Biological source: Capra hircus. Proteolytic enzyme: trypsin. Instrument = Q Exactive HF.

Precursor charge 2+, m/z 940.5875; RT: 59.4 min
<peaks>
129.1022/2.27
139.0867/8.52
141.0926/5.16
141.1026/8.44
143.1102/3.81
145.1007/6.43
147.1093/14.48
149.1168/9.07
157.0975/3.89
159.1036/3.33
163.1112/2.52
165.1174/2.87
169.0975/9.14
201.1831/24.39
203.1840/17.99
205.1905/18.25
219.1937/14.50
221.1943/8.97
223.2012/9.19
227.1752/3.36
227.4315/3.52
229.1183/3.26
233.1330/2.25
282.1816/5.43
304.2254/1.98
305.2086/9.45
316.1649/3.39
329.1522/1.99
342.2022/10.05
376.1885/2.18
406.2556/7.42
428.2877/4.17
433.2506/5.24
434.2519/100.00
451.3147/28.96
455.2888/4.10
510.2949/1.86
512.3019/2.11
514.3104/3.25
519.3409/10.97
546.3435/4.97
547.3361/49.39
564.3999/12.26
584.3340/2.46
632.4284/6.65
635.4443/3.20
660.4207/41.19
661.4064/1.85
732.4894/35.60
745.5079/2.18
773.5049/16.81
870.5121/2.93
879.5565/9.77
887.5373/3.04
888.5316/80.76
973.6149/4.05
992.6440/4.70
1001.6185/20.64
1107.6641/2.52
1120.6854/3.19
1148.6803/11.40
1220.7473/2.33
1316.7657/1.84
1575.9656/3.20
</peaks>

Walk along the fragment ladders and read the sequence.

For precursor m/z 940.5875 and charge 2+: neutral mass 1879.160 Da.

From a start of water plus a proton (19.018), the y ions read from the C-terminal end:
y1 451.3147: +432.2969 = K(+304.21)
y2 564.3999: +113.0852 = L/I
y3 635.4443: +71.0444 = A
y4 732.4894: +97.0451 = P
y5 879.5565: +147.0671 = F
y6 992.6440: +113.0875 = L/I
y7 1107.6641: +115.0201 = D
y8 1220.7473: +113.0832 = L/I
The whole peptide (MH+) lies 659.42 above the last y ion, matching an unassigned stretch

b ions read from the N-terminal end; the starting point is a proton (1.007):
b1 434.2519: +433.2446 = E with the terminal +304.21
b2 547.3361: +113.0842 = L/I
b3 660.4207: +113.0846 = L/I
b4 773.5049: +113.0842 = L/I
b5 888.5316: +115.0267 = D
b6 1001.6185: +113.0869 = L/I
b7 1148.6803: +147.0618 = F
b9 1316.7657: +168.0854 = possibly A + P
What remains between the final b ion and the whole peptide (MH+, less water)? 545.39 = possibly K(+304.21) + L/I

The matched peptide is (+304.21)-EILLDIFPALK(+304.21), calculated mass 1879.164 Da. Telling L from I takes more than these masses.

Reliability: very strong, 99%
Annotation: 434.2519 b1 | 888.5316 b5 | 547.3361 b2 | 660.4207 b3 | 732.4894 y4 | 451.3147 y1 | 1001.6185 b6 | 773.5049 b4 | 564.3999 y2 | 1148.6803 b7 | 519.3409 a2 | 342.2022 internal-LLD | 879.5565 y5 | 305.2086 tag ion | 169.0975 internal-PA | 141.1026 internal-PA-28 | 406.2556 a1 | 632.4284 a3 | 282.1816 internal-PAL | 992.6440 y6 | 973.6149 a6 | 316.1649 internal-FPA | 227.1752 internal-IL | 229.1183 internal-LD | 635.4443 y3 | 1120.6854 a7 | 870.5121 b5-18 | 1107.6641 y7 | 1220.7473 y8 | 745.5079 a4 | 1316.7657 b9